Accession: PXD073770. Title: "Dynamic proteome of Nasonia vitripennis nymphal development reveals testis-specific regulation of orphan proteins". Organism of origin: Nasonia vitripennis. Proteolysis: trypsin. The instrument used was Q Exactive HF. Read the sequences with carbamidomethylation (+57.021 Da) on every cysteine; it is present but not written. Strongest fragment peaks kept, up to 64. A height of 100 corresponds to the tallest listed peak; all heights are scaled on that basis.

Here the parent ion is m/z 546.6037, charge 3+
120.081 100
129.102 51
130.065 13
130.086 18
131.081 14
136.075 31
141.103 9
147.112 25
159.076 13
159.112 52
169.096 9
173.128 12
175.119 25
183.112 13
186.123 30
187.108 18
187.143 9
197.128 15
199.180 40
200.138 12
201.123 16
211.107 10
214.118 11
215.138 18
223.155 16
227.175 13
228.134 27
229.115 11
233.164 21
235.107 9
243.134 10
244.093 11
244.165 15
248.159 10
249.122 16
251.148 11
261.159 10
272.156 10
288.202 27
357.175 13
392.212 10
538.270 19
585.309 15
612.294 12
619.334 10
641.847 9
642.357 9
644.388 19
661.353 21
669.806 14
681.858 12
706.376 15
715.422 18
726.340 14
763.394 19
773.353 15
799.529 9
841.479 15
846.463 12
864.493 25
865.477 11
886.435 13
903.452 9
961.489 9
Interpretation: SVIDFDDMAGGLNKR
ID confidence: confident
Modifications: none; Formula: C69H112N20O24S; Theoretical neutral mass: 1636.7879 Da; Cleavages seen: 8 of 14; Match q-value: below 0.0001; From protein: Signal recognition particle 54 kDa protein (A0A7M7QI41); Protein positions: 58-72; Protein's organism: Nasonia vitripennis; Observed mass: 1636.789 Da; Residues whose order the peaks leave open: S1-V2, F5-D6, G10-K14
Interpreted peaks: 120.081 = immonium F, 159.112 = a2, 169.096 = b2-H2O, 175.119 = y1, 187.108 = b2, 228.134 = int. GGL, 612.294 = y11 2+, 644.388 = y6, 669.806 = y12 2+, 715.422 = y7, 846.463 = y8, 961.489 = y9